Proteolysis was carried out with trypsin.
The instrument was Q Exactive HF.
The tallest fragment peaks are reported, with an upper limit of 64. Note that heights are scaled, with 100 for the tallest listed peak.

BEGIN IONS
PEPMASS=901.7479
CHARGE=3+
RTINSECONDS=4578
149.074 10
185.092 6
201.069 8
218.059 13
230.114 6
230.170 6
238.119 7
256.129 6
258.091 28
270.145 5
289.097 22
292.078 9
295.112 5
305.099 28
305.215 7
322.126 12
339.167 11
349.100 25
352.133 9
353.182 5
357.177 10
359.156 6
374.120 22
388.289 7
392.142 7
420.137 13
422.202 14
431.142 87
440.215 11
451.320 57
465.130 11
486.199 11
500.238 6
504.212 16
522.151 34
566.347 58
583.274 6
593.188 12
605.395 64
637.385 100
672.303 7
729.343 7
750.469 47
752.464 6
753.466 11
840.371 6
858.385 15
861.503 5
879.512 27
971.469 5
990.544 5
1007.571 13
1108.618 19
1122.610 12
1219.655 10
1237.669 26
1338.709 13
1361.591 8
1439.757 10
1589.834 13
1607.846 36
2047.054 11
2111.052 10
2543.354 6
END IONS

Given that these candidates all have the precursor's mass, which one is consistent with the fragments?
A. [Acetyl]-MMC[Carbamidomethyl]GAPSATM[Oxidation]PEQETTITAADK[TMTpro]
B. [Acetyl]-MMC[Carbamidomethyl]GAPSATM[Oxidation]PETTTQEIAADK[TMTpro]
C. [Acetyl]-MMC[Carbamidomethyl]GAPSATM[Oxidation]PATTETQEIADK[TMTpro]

Candidate C.

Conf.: 99%
Interpreted peaks:
  185.092 int(PS)
  218.059 int(C[Carbamidomethyl]G)
  230.114 int(TQ)
  238.119 int(APS-H2O)
  256.129 int(APS)
  270.145 int(PAT)
  289.097 int(C[Carbamidomethyl]GA)
  292.078 int(MC[Carbamidomethyl])
  305.099 b2+
  305.215 whole tag
  349.100 int(MC[Carbamidomethyl]G)
  357.177 int(PSAT)
  359.156 int(ETQ)
  420.137 int(MC[Carbamidomethyl]GA)
  451.320 y1+
  465.130 b3+
  500.238 int(PATTE)
  504.212 int(PSATM[Oxidation])
  522.151 b4+
  566.347 y2+
  593.188 b5+
  637.385 y3+
  750.469 y4+
  861.503 y5-H2O+
  879.512 y5+
  990.544 y6-NH3+
  1007.571 y6+
  1108.618 y7+
  1219.655 y8-H2O+
  1237.669 y8+
  1338.709 y9+
  1439.757 y10+
  1589.834 y12-H2O+
  1607.846 y12+
  2047.054 y17-CH4SO+
  2111.052 y17+